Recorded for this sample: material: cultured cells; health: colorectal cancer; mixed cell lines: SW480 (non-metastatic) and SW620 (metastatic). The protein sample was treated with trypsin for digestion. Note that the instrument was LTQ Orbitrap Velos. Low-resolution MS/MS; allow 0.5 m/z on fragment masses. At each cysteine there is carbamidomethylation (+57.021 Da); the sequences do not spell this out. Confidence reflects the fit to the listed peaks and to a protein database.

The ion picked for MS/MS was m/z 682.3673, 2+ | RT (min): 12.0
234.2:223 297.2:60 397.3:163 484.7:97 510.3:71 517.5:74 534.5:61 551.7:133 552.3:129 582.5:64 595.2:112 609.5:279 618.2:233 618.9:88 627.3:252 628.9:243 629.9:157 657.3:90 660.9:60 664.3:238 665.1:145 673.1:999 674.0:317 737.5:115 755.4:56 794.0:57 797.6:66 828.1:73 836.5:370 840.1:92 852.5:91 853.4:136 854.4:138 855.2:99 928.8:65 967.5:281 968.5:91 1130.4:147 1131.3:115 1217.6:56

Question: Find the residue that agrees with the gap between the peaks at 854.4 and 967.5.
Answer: The spacing comes out at 113.1. That corresponds to leucine or isoleucine (L/I), residue mass 113.1.

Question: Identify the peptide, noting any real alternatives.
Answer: {"[Gln->pyro-Glu]-QGQSKDKVIYSK": 0.99}

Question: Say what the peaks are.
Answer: y2 = 234.2; y3 = 397.3; y4 = 510.3; y6 = 737.5; y7 = 852.5; y9^2 = 534.5; b3 = 297.2; b6 = 627.3; b7 = 755.4; b8 = 854.4; b9 = 967.5; b11 = 1217.6; b8-H2O = 836.5; b11^2 or y5 = 609.5; precursor-H2O^2 = 673.1; b9 13C = 968.5

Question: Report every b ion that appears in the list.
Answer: b3, b6, b7, b8, b9 and b11.

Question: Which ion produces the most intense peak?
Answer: Identity of m/z 673.1: precursor-H2O^2 - the whole peptide after loss of water.

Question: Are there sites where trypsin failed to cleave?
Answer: Uncut after K5 and K7; total 2.

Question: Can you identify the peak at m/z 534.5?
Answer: m/z 534.5 is labelled y9^2, which refers to the last 9 residues (SKDKVIYSK), charge 2+.